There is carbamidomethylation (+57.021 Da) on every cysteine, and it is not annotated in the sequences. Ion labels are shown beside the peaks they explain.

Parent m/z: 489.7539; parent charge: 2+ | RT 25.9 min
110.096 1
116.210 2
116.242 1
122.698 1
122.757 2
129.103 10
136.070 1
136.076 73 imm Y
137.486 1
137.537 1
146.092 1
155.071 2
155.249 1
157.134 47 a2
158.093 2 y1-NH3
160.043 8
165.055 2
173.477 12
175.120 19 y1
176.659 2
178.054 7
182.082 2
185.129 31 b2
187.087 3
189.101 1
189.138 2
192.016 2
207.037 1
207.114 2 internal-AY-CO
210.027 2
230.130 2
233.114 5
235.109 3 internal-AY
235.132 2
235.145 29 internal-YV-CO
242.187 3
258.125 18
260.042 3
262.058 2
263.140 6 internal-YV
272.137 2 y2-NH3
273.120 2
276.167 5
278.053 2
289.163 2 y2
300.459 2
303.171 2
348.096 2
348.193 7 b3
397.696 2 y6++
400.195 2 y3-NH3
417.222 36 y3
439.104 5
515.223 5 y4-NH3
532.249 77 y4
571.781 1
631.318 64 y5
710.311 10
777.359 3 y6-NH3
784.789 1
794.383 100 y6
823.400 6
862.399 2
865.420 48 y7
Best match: LAYVDQNR
Confidence: almost certain
Theoretical neutral mass: 977.4930 Da
Protein: Energy-dependent translational throttle protein EttA (ettA, Q728L7)
Protein positions: 393-400
Organism: Nitratidesulfovibrio vulgaris
Precursor neutral mass: 977.493 Da

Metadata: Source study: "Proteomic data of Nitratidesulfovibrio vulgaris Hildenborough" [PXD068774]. The material is from Nitratidesulfovibrio vulgaris str. Hildenborough. Conditions of this sample: strain: Hildenborough DSM 644; material: whole cell pellet; treatment: no sulfamethoxazole; dose: 0 µM; medium: hydrogen, acetate, sulfate; time: day 31, late stationary phase; extract: tryptic digest of crude extract. The proteins were cleaved with trypsin. Fragmentation was carried out by HCD, with Orbitrap Fusion as the instrument.